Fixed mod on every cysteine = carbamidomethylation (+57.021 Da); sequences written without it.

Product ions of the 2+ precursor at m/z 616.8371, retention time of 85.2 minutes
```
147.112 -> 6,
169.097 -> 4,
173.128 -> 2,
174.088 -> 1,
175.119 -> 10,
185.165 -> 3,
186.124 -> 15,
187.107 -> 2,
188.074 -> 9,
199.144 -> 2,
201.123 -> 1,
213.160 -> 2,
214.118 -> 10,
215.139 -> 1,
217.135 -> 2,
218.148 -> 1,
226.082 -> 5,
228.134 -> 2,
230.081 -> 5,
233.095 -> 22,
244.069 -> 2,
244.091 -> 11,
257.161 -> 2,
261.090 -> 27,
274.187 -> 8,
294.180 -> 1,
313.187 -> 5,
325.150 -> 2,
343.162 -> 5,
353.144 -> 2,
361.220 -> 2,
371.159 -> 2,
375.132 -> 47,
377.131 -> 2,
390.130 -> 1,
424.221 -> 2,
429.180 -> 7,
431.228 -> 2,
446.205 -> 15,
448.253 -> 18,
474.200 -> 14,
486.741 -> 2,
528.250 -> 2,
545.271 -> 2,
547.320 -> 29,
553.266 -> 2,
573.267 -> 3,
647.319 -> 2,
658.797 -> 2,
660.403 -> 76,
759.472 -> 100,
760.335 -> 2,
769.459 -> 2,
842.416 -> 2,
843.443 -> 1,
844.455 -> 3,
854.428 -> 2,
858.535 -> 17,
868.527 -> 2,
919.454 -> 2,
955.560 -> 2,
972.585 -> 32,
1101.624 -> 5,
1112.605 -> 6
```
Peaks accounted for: 169.097: int(VS-H2O), 175.119: y1, 185.165: int(VI-CO), 186.124: int(NV-CO), 187.107: int(VS), 199.144: int(VV), 213.160: int(VI), 214.118: int(NV), 226.082: int(EN-H2O), 233.095: a2, 244.091: int(EN), 257.161: y2-NH3, 261.090: b2, 274.187: y2, 313.187: int(NVV), 325.150: int(ENV-H2O), 343.162: int(ENV), 361.220: y3, 375.132: b3, 431.228: y4-NH3, 446.205: a4, 448.253: y4, 474.200: b4, 545.271: a5, 547.320: y5, 573.267: b5, 660.403: y6, 759.472: y7, 858.535: y8, 955.560: y9-NH3, 972.585: y9, 1101.624: y10
Suggested sequence: MENVVIVSSVR
Estimated probability: 0.99
Mods: none
Chemical formula: C52H93N15O17S
Mass error: +0.2 ppm
Intensity explained: 86%
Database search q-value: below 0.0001

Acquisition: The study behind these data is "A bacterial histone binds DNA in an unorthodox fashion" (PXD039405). Proteolysis: trypsin. How were the ions fragmented? By HCD.